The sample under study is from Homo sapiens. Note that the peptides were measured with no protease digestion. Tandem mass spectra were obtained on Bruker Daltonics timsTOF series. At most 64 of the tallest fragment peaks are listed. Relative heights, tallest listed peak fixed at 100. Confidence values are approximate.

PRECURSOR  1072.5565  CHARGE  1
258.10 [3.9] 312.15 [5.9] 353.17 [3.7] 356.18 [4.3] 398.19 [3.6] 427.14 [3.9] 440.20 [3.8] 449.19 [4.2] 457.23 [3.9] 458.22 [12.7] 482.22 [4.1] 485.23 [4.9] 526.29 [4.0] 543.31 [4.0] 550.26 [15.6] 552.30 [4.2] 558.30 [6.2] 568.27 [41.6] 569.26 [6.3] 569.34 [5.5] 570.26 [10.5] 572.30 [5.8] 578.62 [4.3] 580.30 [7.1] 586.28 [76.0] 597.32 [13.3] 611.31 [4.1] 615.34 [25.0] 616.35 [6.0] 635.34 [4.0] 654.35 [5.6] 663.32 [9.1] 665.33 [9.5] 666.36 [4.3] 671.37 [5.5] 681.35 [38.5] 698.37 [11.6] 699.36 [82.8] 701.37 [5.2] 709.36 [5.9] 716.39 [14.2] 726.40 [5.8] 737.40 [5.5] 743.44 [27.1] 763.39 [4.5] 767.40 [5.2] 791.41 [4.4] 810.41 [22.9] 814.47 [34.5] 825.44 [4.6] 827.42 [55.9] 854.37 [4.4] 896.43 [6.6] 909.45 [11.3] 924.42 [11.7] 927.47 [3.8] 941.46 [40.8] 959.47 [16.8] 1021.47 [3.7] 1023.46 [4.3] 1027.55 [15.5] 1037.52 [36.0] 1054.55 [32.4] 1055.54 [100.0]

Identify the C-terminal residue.
The residue is leucine or isoleucine (L/I).

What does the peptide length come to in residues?
It contains 9 residues.

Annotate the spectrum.
615.34 y5, 743.44 y6, 814.47 y7, 458.22 b4, 586.28 b5, 699.36 b6, 827.42 b7, 941.46 b8, 726.40 y6-NH3, 440.20 b4-H2O, 568.27 b5-H2O, 569.26 b5-NH3, 681.35 b6-H2O, 810.41 b7-NH3, 924.42 b8-NH3, 671.37 a6, 1054.55 prec-H2O, 1055.54 prec-NH3, 457.23 internal EAKQ

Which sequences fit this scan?
EEAKQIQNL
Chance of being right: 0.99